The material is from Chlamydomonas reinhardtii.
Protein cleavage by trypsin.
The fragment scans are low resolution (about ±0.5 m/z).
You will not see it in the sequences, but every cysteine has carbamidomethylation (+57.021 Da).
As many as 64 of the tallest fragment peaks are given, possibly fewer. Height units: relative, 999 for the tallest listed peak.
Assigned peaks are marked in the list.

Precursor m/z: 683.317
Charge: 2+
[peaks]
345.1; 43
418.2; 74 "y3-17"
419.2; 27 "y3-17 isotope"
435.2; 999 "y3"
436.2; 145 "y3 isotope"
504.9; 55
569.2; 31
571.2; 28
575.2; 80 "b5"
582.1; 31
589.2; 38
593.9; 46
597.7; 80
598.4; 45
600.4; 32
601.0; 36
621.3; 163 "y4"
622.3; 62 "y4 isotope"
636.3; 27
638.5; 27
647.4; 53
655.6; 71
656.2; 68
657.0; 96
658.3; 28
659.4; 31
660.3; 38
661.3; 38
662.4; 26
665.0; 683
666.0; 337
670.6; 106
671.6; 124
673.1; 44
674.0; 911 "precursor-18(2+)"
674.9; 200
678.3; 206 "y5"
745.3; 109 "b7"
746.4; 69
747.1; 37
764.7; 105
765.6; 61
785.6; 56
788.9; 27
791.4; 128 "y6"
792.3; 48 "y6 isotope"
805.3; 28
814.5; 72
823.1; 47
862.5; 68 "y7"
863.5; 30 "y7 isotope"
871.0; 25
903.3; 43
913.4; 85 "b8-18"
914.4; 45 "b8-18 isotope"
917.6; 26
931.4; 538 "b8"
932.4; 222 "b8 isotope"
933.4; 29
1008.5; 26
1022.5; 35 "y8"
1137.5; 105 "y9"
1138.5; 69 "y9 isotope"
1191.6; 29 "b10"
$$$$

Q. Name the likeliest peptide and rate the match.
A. VEDCAIGWPYR (very strong, 99%)

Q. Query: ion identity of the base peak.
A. The ion at m/z 435.2 is y3, corresponding to the last 3 residues (PYR), charge 1+.

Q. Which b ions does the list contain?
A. b5, b7, b8 and b10.